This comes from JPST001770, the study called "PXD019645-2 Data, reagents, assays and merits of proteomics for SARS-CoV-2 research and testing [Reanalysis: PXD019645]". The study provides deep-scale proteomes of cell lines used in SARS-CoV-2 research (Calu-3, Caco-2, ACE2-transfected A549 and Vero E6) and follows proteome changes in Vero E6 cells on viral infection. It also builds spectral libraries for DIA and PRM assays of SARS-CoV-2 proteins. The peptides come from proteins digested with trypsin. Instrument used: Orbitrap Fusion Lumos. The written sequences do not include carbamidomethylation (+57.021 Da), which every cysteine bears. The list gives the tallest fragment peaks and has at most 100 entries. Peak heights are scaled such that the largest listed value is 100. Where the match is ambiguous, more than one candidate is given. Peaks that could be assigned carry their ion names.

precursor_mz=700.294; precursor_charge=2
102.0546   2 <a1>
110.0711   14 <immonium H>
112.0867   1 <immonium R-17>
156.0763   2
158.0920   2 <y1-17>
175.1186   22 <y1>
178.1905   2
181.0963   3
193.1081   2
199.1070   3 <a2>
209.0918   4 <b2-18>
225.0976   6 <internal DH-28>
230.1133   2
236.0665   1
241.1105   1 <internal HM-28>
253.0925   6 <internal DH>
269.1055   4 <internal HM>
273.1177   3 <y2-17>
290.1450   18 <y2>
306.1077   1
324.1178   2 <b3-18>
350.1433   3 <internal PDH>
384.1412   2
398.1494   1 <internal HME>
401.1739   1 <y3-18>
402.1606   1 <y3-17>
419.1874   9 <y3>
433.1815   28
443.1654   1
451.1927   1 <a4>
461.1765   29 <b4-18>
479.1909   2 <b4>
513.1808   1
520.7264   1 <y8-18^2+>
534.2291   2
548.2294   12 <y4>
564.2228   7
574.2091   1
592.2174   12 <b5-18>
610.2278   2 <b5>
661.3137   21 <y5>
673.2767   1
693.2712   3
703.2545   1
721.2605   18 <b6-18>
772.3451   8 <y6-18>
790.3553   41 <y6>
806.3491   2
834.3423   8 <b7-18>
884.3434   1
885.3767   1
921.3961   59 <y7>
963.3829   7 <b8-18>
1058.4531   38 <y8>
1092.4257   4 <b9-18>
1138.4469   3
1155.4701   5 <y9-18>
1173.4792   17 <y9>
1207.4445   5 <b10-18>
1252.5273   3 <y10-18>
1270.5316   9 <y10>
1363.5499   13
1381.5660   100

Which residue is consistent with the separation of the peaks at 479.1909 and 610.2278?
The match is methionine (M): gap 131.0369, residue mass 131.0405.

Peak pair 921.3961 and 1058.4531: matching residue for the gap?
Gap 137.0570: histidine (H), residue mass 137.0589.

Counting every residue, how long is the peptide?
Residues: 11.

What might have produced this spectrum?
{"EPDHMELEEDR": "99%"}

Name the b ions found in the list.
b4 and b5.

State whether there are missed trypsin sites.
Count: 0.

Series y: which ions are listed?
y1, y2, y3, y4, y5, y6, y7, y8, y9 and y10.

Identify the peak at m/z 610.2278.
For m/z 610.2278, the assignment is b5: the first 5 residues (EPDHM), charge 1+.